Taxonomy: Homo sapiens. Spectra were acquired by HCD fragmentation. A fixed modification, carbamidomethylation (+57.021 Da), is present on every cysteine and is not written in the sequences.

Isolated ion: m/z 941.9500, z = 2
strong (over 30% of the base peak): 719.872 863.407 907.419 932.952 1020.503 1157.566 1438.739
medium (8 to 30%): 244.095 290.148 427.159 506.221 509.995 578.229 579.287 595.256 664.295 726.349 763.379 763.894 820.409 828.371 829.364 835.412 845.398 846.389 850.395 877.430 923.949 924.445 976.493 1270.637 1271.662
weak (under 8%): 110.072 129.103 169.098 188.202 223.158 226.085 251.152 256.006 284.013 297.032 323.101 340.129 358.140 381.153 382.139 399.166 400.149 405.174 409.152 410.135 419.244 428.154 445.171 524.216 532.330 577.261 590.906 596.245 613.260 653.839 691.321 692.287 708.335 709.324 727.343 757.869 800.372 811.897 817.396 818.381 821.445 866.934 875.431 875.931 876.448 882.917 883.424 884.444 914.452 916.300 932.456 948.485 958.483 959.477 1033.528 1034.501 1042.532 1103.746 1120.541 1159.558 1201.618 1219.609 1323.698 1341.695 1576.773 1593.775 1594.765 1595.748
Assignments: 290.15 = y2; 405.17 = y3; 506.22 = y4; 577.26 = y5; 664.30 = y6; 850.40 = y8; 907.42 = y9; 1020.50 = y10; 1157.57 = y11; 579.29 = y11++; 1270.64 = y12; 1341.70 = y13; 1438.74 = y14; 719.87 = y14++; 763.38 = y15++; 820.41 = y16++; 877.43 = y17++; 244.10 = b2; 358.14 = b3; 445.17 = b4; 613.26 = b6; 726.35 = b7; 863.41 = b8; 976.49 = b9; 1033.53 = b10; 1120.54 = b11; 1219.61 = b12; 653.84 = b13++; 1593.78 = b16; 875.43 = b17++; 1323.70 = y13-H2O; 811.90 = y16-NH3++; 226.09 = b2-H2O; 340.13 = b3-H2O; 427.16 = b4-H2O; 524.22 = b5-H2O; 595.26 = b6-H2O; 596.25 = b6-NH3; 708.34 = b7-H2O; 709.32 = b7-NH3; 845.40 = b8-H2O; 846.39 = b8-NH3; 958.48 = b9-H2O; 959.48 = b9-NH3; 1201.62 = b12-H2O; 866.93 = b17-NH3++; 835.41 = a8; 932.95 = precursor-H2O++; 169.10 = internal PA; 223.16 = internal LH-CO; 251.15 = internal LH; 419.24 = internal PALH; 532.33 = internal PALHI; 110.07 = imm(H); 875.93 = b17++ isotope
What it could be:
- ENNSPALHIGSVSATDRD | highly likely
PTMs: none
Chemical formula: C76H123N25O31
Calculated mass: 1881.8817 Da
Mass error: +2.0 ppm
Bond coverage: 17 of 17
Measured neutral mass: 1881.885 Da